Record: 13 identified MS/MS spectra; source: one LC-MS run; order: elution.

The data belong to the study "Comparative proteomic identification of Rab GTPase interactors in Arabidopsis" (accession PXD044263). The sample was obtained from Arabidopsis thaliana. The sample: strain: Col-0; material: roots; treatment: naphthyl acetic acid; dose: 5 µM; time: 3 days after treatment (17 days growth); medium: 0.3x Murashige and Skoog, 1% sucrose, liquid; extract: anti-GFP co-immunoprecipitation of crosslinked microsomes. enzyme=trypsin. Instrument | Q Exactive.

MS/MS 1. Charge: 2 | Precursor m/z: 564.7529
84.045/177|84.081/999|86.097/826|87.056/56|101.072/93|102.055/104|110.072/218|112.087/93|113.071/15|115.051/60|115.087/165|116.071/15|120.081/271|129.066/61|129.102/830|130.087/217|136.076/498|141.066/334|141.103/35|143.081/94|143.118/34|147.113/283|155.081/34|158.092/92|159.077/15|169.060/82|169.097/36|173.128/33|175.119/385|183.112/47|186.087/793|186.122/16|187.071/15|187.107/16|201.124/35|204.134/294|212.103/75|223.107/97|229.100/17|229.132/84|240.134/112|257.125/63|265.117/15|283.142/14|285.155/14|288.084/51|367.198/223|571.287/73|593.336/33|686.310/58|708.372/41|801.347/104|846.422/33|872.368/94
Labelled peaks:
ion	m/z
y1	147.113
y2	204.134
y3	367.198
y5	571.287
y6	686.310
y7	801.347
b2	115.051
b3	186.087
b4	257.125
y1-H2O	129.102
y1-NH3	130.087
y2-H2O	186.122
y2-NH3	187.107
a2	87.056
a3	158.092
a4	229.132
DDG internal	288.084
imm K-NH3	84.081
imm F	120.081
imm Y	136.076
Best candidate: GGAAADDGFYGK
Estimated confidence: 0.99
Calculated monoisotopic mass: 1127.4884 Da | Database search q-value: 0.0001 | Residues whose order the peaks leave open: G8-F9

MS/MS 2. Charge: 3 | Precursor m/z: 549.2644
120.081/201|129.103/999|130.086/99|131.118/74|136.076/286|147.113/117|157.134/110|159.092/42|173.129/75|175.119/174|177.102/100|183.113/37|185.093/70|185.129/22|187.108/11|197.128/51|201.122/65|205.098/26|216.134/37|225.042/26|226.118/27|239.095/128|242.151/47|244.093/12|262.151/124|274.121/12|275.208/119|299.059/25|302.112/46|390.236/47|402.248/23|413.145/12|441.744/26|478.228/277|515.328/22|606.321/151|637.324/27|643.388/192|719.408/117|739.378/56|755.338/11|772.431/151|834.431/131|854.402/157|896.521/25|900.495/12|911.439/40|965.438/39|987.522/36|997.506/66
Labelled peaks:
ion	m/z
y1	175.119
y2	262.151
y4	478.228
y5	606.321
y6	719.408
y7	834.431
y8	997.506
b2	216.134
imm F	120.081
imm Y	136.076
Best candidate: SKGFDNYDLKSESR
Estimated confidence: 0.99
Calculated monoisotopic mass: 1644.7744 Da | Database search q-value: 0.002 | Residues whose order the peaks leave open: S1-K2, G3-N6, S11-E12

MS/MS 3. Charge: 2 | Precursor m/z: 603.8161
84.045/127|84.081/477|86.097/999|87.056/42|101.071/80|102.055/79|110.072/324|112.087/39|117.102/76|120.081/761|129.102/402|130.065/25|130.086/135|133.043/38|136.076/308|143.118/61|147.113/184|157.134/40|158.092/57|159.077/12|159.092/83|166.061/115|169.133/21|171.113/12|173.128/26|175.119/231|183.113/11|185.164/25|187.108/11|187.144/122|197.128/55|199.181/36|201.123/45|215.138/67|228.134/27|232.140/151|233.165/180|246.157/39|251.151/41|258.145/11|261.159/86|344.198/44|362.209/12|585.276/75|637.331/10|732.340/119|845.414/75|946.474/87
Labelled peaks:
ion	m/z
y1	175.119
y2	232.140
y5	585.276
y6	732.340
y7	845.414
y8	946.474
b2	261.159
b3	362.209
y1-NH3	158.092
b3-H2O	344.198
a2	233.165
LT-CO internal	187.144
LT-H2O internal	197.128
LT internal	215.138
imm L/I	86.097
imm H	110.072
imm R-NH3	112.087
imm F	120.081
Best candidate: FLTLFTHDGR
Estimated confidence: 0.99
Calculated monoisotopic mass: 1205.6193 Da | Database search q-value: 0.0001 | Residues whose order the peaks leave open: F1-L2, T6-D8

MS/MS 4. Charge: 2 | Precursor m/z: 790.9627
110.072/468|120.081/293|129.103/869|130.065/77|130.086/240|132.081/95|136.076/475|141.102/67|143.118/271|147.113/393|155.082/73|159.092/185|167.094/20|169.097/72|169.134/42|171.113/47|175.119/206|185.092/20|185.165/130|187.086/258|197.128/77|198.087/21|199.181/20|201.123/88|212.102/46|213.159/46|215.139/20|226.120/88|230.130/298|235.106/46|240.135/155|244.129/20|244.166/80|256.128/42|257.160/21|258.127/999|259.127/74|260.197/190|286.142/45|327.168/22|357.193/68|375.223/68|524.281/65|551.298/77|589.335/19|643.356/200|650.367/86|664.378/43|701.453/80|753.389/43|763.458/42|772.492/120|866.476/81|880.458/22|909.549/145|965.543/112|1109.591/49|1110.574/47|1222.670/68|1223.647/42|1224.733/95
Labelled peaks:
ion	m/z
y1	147.113
y2	260.197
y6	701.453
y7	772.492
y8	909.549
y11	1224.733
b2	258.127
b3	357.193
b8	880.458
b10	1109.591
b11	1222.670
y1-H2O	129.103
y1-NH3	130.086
a2	230.130
LV-CO internal	185.165
TL-H2O internal	197.128
VT internal	201.123
LV internal	213.159
TL internal	215.139
imm H	110.072
imm W	159.092
Best candidate: AWVTTLHATQLVLK
Estimated confidence: 0.98
Calculated monoisotopic mass: 1579.9086 Da | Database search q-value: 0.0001 | Taxon: Arabidopsis thaliana | Residues whose order the peaks leave open: A1-W2, T4-L6, T9-Q10

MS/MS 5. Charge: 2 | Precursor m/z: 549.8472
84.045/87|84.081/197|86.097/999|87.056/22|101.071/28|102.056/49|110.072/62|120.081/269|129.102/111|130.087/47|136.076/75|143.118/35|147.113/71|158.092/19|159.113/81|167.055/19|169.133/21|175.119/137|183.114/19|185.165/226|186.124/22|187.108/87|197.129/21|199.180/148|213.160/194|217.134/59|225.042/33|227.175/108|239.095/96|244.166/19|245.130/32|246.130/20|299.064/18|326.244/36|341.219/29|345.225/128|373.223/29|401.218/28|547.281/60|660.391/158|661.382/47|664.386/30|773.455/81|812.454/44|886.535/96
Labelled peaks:
ion	m/z
y1	175.119
y3	345.225
y5	547.281
y7	773.455
y8	886.535
b2	213.160
b3	326.244
y1-NH3	158.092
a2	185.165
LL-CO internal	199.180
LL internal	227.175
imm L/I	86.097
Best candidate: LVLLISDGLR
Estimated confidence: 0.99
Calculated monoisotopic mass: 1097.6808 Da | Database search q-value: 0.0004 | Residues whose order the peaks leave open: L1-V2, S6-D7, G8-L9

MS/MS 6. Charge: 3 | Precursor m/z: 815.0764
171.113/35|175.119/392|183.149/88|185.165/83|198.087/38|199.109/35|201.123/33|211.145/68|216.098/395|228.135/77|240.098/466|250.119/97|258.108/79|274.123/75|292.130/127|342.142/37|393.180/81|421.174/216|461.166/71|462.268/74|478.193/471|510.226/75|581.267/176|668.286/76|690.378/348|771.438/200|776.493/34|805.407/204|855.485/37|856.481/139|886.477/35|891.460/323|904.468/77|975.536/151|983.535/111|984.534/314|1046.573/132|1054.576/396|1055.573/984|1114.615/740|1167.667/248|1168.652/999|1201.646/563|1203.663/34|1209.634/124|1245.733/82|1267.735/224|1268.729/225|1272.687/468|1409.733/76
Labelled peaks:
ion	m/z
y1	175.119
y4	462.268
y6	690.378
y7	805.407
y8	904.468
y10	1114.615
y11	1201.646
y12	1272.687
y13	1409.733
y17^2	891.460
y19^2	983.535
b2	258.108
b3	421.174
b4	478.193
y8-H2O	886.477
b2-H2O	240.098
b4-NH3	461.166
a3	393.180
PT-CO internal	171.113
IP-CO internal	183.149
PT internal	199.109
SL internal	201.123
IP internal	211.145
YGA internal	292.130
PTSSHA internal	581.267
Best candidate: [+42.0106]-TNYGAIPTSSHASPLVDVESLSR
Estimated confidence: 0.99
Calculated monoisotopic mass: 2442.2027 Da | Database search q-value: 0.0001 | Residues whose order the peaks leave open: T1-N2, A5-I6, P7-S10, P14-L15, V18-E19, S20-S22

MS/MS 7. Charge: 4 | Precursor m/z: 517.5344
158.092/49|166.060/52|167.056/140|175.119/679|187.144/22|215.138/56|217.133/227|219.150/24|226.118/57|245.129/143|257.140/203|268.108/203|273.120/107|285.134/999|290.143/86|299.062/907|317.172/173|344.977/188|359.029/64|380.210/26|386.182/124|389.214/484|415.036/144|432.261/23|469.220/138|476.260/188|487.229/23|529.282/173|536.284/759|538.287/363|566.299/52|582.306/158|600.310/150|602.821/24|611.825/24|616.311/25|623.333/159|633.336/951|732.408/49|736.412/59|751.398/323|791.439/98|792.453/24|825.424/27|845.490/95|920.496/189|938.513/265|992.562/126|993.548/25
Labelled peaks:
ion	m/z
y1	175.119
y2	290.143
y3	389.214
y4	536.284
y5	633.336
y5^2	317.172
y6	732.408
y7	845.490
y8	992.562
b2	285.134
b3	386.182
b4	487.229
b5	600.310
b8	825.424
b9	938.513
b10^2	538.287
b11^2	611.825
y1-NH3	158.092
y2-NH3	273.120
y5-NH3	616.311
b4-H2O	469.220
b5-H2O	582.306
b9-H2O	920.496
b10-H2O^2	529.282
b11-H2O^2	602.821
a2	257.140
TL-CO internal	187.144
TL internal	215.138
PF-CO internal	217.133
PAG internal	226.118
PF internal	245.129
PAGIH internal	476.260
PAGIHF internal	623.333
Best candidate: FHTTLPAGIHFLVPFVDR
Estimated confidence: 0.99
Calculated monoisotopic mass: 2066.1102 Da | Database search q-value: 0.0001 | Residues whose order the peaks leave open: F1-H2, P6-G8

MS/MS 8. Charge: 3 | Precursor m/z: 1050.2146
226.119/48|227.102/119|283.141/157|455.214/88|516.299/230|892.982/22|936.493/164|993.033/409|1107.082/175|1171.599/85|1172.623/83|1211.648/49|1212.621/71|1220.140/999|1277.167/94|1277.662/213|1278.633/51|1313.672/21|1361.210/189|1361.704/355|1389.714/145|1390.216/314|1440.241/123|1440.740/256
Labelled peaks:
ion	m/z
y4	516.299
y16^2	892.982
y18^2	993.033
y20^2	1107.082
y21^2	1171.599
y22^2	1220.140
y23^2	1277.167
y25^2	1361.210
y26^2	1389.714
y27^2	1440.241
b10	936.493
b13	1277.662
y22-NH3^2	1211.648
GPA internal	226.119
PE internal	227.102
PAN internal	283.141
PEID internal	455.214
y25^2 isotope	1361.704
y26^2 isotope	1390.216
y27^2 isotope	1440.740
Best candidate: GVITGPANPEIDISAGNLLEEGSLREPLMR
Estimated confidence: 0.90
Calculated monoisotopic mass: 3147.6234 Da | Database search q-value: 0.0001 | Residues whose order the peaks leave open: G1-I3, P6-A7, I11-D12, A15-E26, P27-R30

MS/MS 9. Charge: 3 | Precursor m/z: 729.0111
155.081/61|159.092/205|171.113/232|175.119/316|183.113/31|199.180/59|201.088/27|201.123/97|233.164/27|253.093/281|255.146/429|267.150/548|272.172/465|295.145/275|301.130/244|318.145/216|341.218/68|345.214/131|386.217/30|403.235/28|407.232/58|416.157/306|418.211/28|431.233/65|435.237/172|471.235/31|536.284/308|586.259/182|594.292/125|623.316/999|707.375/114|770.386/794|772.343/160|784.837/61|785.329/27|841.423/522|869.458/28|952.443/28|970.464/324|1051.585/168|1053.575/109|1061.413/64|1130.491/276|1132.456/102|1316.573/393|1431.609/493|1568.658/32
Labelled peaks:
ion	m/z
y1	175.119
y2	272.172
y3	435.237
y4	536.284
y5	623.316
y6	770.386
y7	841.423
y8	970.464
y9	1130.491
y10	1316.573
y11	1431.609
y12	1568.658
y12^2	784.837
b2	171.113
b4	341.218
b8	869.458
y2-NH3	255.146
y3-NH3	418.211
y8-H2O	952.443
EA internal	201.088
HD internal	253.093
YH internal	301.130
YHD internal	416.157
GIYH internal	471.235
imm W	159.092
Best candidate: GLIGIYHDWC[+57.0215]EAFSTYPR
Estimated confidence: 0.99
Calculated monoisotopic mass: 2184.0099 Da | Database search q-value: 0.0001 | Taxon: Arabidopsis thaliana | Residues whose order the peaks leave open: G1-L2, I3-G4, I5-Y6

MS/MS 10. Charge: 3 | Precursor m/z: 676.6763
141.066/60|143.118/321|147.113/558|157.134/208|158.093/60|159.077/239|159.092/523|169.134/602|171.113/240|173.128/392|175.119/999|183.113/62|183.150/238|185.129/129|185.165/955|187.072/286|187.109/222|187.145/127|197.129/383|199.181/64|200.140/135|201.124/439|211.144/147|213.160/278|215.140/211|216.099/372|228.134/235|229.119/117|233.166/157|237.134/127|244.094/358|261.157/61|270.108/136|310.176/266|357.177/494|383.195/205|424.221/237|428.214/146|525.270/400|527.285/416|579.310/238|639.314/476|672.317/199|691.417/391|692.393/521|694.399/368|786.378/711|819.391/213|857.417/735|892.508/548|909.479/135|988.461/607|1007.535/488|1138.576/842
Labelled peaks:
ion	m/z
y1	147.113
y2	310.176
y3	424.221
y4	525.270
y5	639.314
y6	786.378
y7	857.417
y8	988.461
b2	171.113
b5	527.285
b9-H2O	909.479
a2	143.118
INE internal	357.177
AINE internal	428.214
Best candidate: VAINEIAESIMAFNTNYK
Estimated confidence: 0.99
Calculated monoisotopic mass: 2027.0034 Da | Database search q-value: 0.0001 | Residues whose order the peaks leave open: V1-A2, I3-E5, I6-I10

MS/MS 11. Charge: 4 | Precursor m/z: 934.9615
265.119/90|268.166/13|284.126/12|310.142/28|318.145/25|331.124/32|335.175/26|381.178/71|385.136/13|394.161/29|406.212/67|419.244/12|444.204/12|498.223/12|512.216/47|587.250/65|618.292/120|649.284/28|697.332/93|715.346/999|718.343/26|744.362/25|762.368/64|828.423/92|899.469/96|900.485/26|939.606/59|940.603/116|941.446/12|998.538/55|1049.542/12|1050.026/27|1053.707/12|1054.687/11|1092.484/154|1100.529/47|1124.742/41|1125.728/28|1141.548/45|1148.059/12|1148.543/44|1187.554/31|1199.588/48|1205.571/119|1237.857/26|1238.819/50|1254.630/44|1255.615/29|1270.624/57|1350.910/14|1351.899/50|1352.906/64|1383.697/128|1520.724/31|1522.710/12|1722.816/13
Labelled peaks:
ion	m/z
y3	335.175
y4	406.212
y6	618.292
y7	715.346
y8	828.423
y9	899.469
y10	998.538
b6	649.284
b7	762.368
b11	1092.484
b12	1205.571
y3-NH3	318.145
y7-H2O	697.332
b7-H2O	744.362
b12-H2O	1187.554
b15-H2O	1522.710
PDA internal	284.126
PPD internal	310.142
TGGD internal	331.124
PPDA internal	381.178
PPDAM internal	512.216
Best candidate: FVEGDTITGGDLYATVFENTLMNHLVALPPDAMGK
Estimated confidence: 0.90
Calculated monoisotopic mass: 3735.8164 Da | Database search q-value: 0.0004 | Taxon: Arabidopsis thaliana | Residues whose order the peaks leave open: F1-T6, T8-D11, Y13-L25, P30-D31, M33-K35

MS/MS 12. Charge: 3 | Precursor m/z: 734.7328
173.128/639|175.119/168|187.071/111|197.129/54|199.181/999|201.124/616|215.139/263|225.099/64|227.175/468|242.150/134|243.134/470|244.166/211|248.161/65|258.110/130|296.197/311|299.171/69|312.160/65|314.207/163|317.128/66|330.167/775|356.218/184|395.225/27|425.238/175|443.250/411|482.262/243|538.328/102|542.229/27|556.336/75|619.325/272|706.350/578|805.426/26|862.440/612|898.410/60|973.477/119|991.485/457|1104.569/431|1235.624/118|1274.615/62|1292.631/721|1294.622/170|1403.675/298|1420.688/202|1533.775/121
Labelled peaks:
ion	m/z
y2	248.161
y3	395.225
y4	482.262
y5	619.325
y6	706.350
y7	805.426
y8	862.440
y9	991.485
y10	1104.569
y11	1235.624
y12	1292.631
y13	1420.688
y14	1533.775
b2	227.175
b3	314.207
b5	556.336
y9-H2O	973.477
y12-H2O	1274.615
y13-NH3	1403.675
b3-H2O	296.197
b5-H2O	538.328
a2	199.181
LS-CO internal	173.128
EG internal	187.071
LS internal	201.124
LE-CO internal	215.139
SH internal	225.099
LQ internal	242.150
LE internal	243.134
LQG internal	299.171
QGM internal	317.128
SLE internal	330.167
LEL internal	356.218
LSLE internal	443.250
Best candidate: ILSLELLQGMLEGVSHSFTK
Estimated confidence: 0.98
Calculated monoisotopic mass: 2201.1766 Da | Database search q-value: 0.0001 | Residues whose order the peaks leave open: L4-E5, T19-K20

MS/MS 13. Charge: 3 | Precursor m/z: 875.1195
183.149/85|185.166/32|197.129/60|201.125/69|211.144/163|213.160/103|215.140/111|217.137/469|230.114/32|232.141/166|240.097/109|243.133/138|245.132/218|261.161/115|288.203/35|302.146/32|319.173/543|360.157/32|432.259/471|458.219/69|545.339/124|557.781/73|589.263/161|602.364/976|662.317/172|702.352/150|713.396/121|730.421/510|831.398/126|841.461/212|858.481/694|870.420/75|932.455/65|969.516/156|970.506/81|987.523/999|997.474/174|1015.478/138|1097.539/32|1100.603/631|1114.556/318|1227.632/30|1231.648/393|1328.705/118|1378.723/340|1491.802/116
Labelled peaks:
ion	m/z
y2	232.141
y3	319.173
y4	432.259
y5	545.339
y6	602.364
y7	730.421
y8	858.481
y9	987.523
y10	1100.603
y11	1231.648
y12	1378.723
y13	1491.802
b2	245.132
b3	360.157
b5	589.263
b6	702.352
b7	831.398
y3-NH3	302.146
y7-NH3	713.396
y8-NH3	841.461
y9-H2O	969.516
y9-NH3	970.506
b9-H2O	1015.478
b10-H2O	1114.556
b11-H2O	1227.632
a2	217.137
VL-CO internal	185.166
TV internal	201.125
VL internal	213.160
IE-CO internal	215.140
TQ internal	230.114
IE internal	243.133
LF internal	261.161
Best candidate: MLDTQIETTVLFMLEQQGLLSGR
Estimated confidence: 0.99
Calculated monoisotopic mass: 2622.3397 Da | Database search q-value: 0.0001 | Residues whose order the peaks leave open: M1-L2, T4-Q5, T8-V10, G22-R23